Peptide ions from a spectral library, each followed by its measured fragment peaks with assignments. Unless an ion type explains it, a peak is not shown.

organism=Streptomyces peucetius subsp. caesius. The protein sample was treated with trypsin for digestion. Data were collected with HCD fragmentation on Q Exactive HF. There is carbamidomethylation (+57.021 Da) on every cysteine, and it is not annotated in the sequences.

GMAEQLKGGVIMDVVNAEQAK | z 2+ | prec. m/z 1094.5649
<pre>
186.088 <159> <int. NA>
189.069 <123> <b2+>
200.104 <86> <int. QA>
200.141 <157> <y2-H2O+>
201.087 <339> <int. AE>
218.150 <205> <y2+>
240.098 <126> <int. EQ-H2O>
242.150 <98> <int. QL>
258.107 <188> <int. EQ>
260.108 <177> <b3+>
311.137 <100> <int. AEQ-H2O>
328.200 <135> <y3-H2O+>
329.145 <342> <int. AEQ>
329.184 <156> <y3-NH3+>
346.207 <140> <y3+>
371.138 <87> <b4-H2O+>
389.148 <202> <b4+>
459.227 <89> <int. VIMD>
475.249 <204> <y4+>
517.206 <164> <b5+>
546.286 <281> <y5+>
612.279 <146> <b6-H2O+>
630.296 <436> <b6+>
660.329 <473> <y6+>
665.822 <139> <b13++>
758.382 <92> <b7+>
759.397 <278> <y7+>
815.405 <126> <b8+>
858.463 <275> <y8+>
971.498 <165> <b10+>
973.482 <212> <y9+>
1084.577 <93> <b11+>
1085.559 <146> <precursor-H2O++>
1104.530 <276> <y10+>
1217.622 <364> <y11+>
1316.666 <130> <y12+>
1330.643 <181> <b13+>
1373.710 <220> <y13+>
1413.714 <121> <y14-NH3+>
1430.731 <1000> <y14+>
1558.837 <420> <y15+>
</pre>
Confidence: 99%

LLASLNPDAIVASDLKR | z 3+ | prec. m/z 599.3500
<pre>
175.120 <401> <y1+>
199.181 <1000> <a2+>
200.140 <92> <y3-NH3++>
227.176 <505> <b2+>
254.152 <255> <int. LAS-H2O>
272.161 <90> <int. LAS>
284.124 <248> <int. PDA>
284.198 <266> <int. AIV>
300.155 <146> <int. DAI>
315.166 <78> <int. SLN>
385.244 <85> <b4+>
386.203 <77> <int. ASLN>
397.206 <141> <int. PDAI>
398.167 <112> <int. NPDA>
416.297 <149> <y3+>
592.834 <196> <y11++>
618.355 <209> <y5+>
689.394 <468> <y6+>
788.454 <645> <y7+>
901.546 <259> <y8+>
972.586 <255> <y9+>
1087.589 <166> <y10+>
1184.667 <705> <y11+>
1298.701 <81> <y12+>
</pre>
Confidence: 99%